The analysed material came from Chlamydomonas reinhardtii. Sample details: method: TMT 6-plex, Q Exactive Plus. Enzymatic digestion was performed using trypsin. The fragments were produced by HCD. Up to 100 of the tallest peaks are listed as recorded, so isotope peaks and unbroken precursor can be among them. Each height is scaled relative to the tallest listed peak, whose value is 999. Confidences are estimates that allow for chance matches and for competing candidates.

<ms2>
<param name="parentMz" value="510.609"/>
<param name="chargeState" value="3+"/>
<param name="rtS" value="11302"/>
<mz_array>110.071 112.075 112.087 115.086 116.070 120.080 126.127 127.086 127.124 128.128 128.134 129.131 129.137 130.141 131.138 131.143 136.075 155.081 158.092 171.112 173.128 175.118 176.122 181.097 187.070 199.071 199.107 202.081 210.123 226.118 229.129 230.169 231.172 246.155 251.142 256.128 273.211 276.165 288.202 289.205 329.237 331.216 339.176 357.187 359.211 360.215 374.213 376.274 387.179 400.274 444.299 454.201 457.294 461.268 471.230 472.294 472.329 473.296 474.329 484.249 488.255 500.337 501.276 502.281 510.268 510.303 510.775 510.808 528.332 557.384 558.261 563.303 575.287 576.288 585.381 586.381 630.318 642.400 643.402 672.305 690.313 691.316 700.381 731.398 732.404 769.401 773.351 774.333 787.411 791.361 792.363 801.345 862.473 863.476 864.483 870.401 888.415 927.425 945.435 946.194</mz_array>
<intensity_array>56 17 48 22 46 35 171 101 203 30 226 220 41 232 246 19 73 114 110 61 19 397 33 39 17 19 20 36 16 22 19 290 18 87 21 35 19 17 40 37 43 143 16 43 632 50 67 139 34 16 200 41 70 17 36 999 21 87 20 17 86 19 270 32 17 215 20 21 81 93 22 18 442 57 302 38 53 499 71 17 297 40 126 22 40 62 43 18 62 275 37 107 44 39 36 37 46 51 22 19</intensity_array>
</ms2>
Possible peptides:
- [TMT6plex]-ELIGPTDSNQAR (prob. 99%)
Chemical formula: C61[13C]4H109N18[15N]O23 | Calculated monoisotopic mass: 1528.8048 Da | Explained intensity: 78% | Backbone bonds with an ion: 11 of 11 | Measured neutral mass: 1528.805 Da | Residues the ladder does not order: none
Interpreted peaks:
ion	m/z
y(1)	175.118
y(2)	246.155
y(3)	374.213
y(4)	488.255
y(5)	575.287
y(6)	690.313
y(7)	791.361
y(8)	888.415
y(9)	945.435
b(1)	359.211
b(2)	472.294
b(3)	585.381
b(4)	642.400
y(1)-NH3	158.092
y(2)-NH3	229.129
y(3)-NH3	357.187
y(4)-NH3	471.230
y(5)-NH3	558.261
y(6)-H2O	672.305
y(7)-H2O	773.351
y(7)-NH3	774.333
y(7)-H2O²⁺	387.179
y(8)-H2O	870.401
y(9)-H2O	927.425
a(1)	331.216
a(2)	444.299
a(3)	557.384
GP-CO internal	127.086
GP internal	155.081
IG internal	171.112
PT-H2O internal	181.097
PT internal	199.107
SN internal	202.081
GPT internal	256.128
Imm-R-NH3	112.087
cleaved tag	230.169
reporter	126.127
reporter	127.124
reporter	128.128
reporter	128.134
reporter	129.131
reporter	129.137
reporter	130.141
reporter	131.138
reporter	131.143
y(1) 13C	176.122
cleaved tag 13C	231.172
b(1) 13C	360.215
b(2) 13C	473.296
y(5) 13C	576.288
b(3) 13C	586.381
b(4) 13C	643.402
y(6) 13C	691.316
y(7) 13C	792.363
Apparently also in the isolation window: [TMT6plex]-VAGAGDSLEPQTR (3+, m/z 510.61): y(2) 276.165, b(2) 400.274, b(3) 457.294, y(4) 501.276, b(4) 528.332, y(5) 630.318, b(6) 700.381, b(7) 787.411